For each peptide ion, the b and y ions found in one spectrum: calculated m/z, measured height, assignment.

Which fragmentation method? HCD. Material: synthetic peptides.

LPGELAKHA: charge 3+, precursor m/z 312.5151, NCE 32
mz:227.114 ab:100.0 y2
mz:725.394 ab:32.5 y7
mz:539.330 ab:19.5 y5
mz:426.246 ab:17.4 y4
mz:355.209 ab:16.1 y3
mz:397.208 ab:15.3 b4
mz:411.727 ab:13.0 y8++
mz:363.201 ab:6.5 y7++
mz:668.373 ab:6.4 y6

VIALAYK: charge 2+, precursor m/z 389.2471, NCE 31
mz:565.334 ab:100.0 y5
mz:310.176 ab:46.3 y2
mz:147.113 ab:37.4 y1
mz:381.213 ab:33.2 y3
mz:678.419 ab:31.1 y6
mz:213.160 ab:22.9 b2
mz:494.297 ab:17.3 y4
mz:284.197 ab:1.9 b3

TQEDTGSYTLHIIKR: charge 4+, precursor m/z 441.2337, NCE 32
mz:440.790 ab:100.0 y7++
mz:333.724 ab:91.2 y5++
mz:522.322 ab:71.5 y8++
mz:529.382 ab:58.0 y4
mz:666.441 ab:53.8 y5
mz:565.838 ab:46.2 y9++
mz:594.348 ab:44.2 y10++
mz:175.119 ab:41.7 y1
mz:230.114 ab:40.9 b2
mz:390.266 ab:37.4 y6++
mz:416.298 ab:36.7 y3
mz:474.183 ab:25.8 b4
mz:359.156 ab:17.3 b3
mz:779.525 ab:13.3 y6
mz:303.214 ab:11.4 y2
mz:632.252 ab:10.7 b6
mz:880.573 ab:9.9 y7
mz:575.231 ab:4.4 b5
mz:265.195 ab:3.6 y4++
mz:348.550 ab:3.6 y8+++
mz:377.561 ab:3.3 y9+++

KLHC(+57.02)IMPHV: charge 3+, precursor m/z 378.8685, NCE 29
mz:352.198 ab:100.0 y3
mz:255.145 ab:91.4 y2
mz:483.238 ab:31.8 y4
mz:447.210 ab:30.3 y7++
mz:118.086 ab:24.9 y1
mz:503.752 ab:24.0 y8++
mz:379.245 ab:23.4 b3
mz:756.353 ab:17.6 y6
mz:392.204 ab:12.4 b6++
mz:539.276 ab:12.3 b4
mz:326.684 ab:11.2 b5++
mz:378.680 ab:10.1 y6++
mz:596.323 ab:10.0 y5
mz:190.126 ab:9.5 b3++
mz:270.142 ab:8.8 b4++
mz:783.400 ab:7.3 b6
mz:440.730 ab:6.0 b7++
mz:242.186 ab:5.6 b2
mz:652.360 ab:5.2 b5
mz:509.260 ab:3.7 b8++
mz:242.123 ab:1.8 y4++

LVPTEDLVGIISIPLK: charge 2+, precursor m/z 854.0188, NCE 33
mz:357.250 ab:100.0 y3
mz:840.555 ab:63.3 y8
mz:747.943 ab:46.5 y14++
mz:939.624 ab:33.6 y9
mz:1296.777 ab:20.7 y12
mz:655.330 ab:18.9 b6
mz:670.450 ab:18.4 y6
mz:557.366 ab:17.7 y5
mz:1494.878 ab:15.6 y14
mz:147.113 ab:12.2 y1
mz:1167.735 ab:11.8 y11
mz:1397.825 ab:11.8 y13
mz:1052.708 ab:11.1 y10
mz:470.334 ab:9.8 y4
mz:213.160 ab:9.5 b2
mz:783.534 ab:6.7 y7
mz:260.197 ab:3.7 y2
mz:768.414 ab:2.3 b7

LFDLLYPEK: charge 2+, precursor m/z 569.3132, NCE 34
mz:373.208 ab:100.0 y3
mz:877.467 ab:40.0 y7
mz:536.271 ab:31.1 y4
mz:376.187 ab:29.3 b3
mz:1024.535 ab:13.4 y8
mz:762.440 ab:11.9 y6
mz:261.160 ab:11.7 b2
mz:649.356 ab:11.4 y5
mz:147.113 ab:6.9 y1
mz:276.155 ab:5.3 y2
mz:489.271 ab:4.6 b4
mz:602.355 ab:0.6 b5

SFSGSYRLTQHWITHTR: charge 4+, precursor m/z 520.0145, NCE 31
mz:207.116 ab:100.0 y3++
mz:614.983 ab:99.4 y15+++
mz:627.357 ab:34.4 y5
mz:514.273 ab:25.4 y4
mz:813.437 ab:23.6 y6
mz:585.973 ab:13.3 y14+++
mz:235.108 ab:13.1 b2
mz:475.751 ab:8.4 y7++
mz:407.222 ab:5.6 y6++
mz:664.006 ab:5.3 y16+++
mz:413.226 ab:4.7 y3
mz:175.119 ab:3.8 y1
mz:950.495 ab:3.0 y7
mz:849.945 ab:1.9 y13++
mz:806.429 ab:1.9 y12++
mz:566.966 ab:1.8 y13+++
mz:276.167 ab:1.0 y2
mz:878.456 ab:1.0 y14++
mz:590.305 ab:0.9 y9++
mz:921.972 ab:0.7 y15++
mz:322.140 ab:0.5 b3

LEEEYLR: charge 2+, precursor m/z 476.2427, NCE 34
mz:709.352 ab:100.0 y5
mz:838.394 ab:47.7 y6
mz:175.119 ab:47.6 y1
mz:243.134 ab:30.5 b2
mz:580.309 ab:29.2 y4
mz:451.266 ab:25.5 y3
mz:288.203 ab:11.5 y2
mz:372.177 ab:2.6 b3

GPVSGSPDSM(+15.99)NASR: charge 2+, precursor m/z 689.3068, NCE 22
mz:893.378 ab:100.0 y8
mz:1124.464 ab:50.8 y11
mz:485.235 ab:47.8 b6
mz:1037.432 ab:32.9 y10
mz:254.150 ab:30.6 b3
mz:562.735 ab:26.7 y11++
mz:341.182 ab:26.5 b4
mz:980.410 ab:23.8 y9
mz:155.081 ab:21.2 b2
mz:681.298 ab:20.3 y6
mz:398.203 ab:13.6 b5
mz:612.270 ab:8.2 y12++
mz:262.151 ab:7.6 y2
mz:1223.532 ab:7.2 y12
mz:697.315 ab:7.1 b8
mz:660.796 ab:7.1 y13++
mz:1116.463 ab:3.5 b12
mz:447.193 ab:3.3 y8++
mz:594.266 ab:3.0 y5
mz:175.119 ab:2.9 y1
mz:490.709 ab:2.9 y9++
mz:796.325 ab:2.6 y7
mz:447.231 ab:2.5 y4
mz:333.188 ab:2.4 y3
mz:582.288 ab:1.8 b7
mz:931.383 ab:1.7 b10
mz:1203.495 ab:1.6 b13
mz:784.347 ab:1.2 b9
mz:1045.426 ab:1.1 b11
mz:519.219 ab:1.1 y10++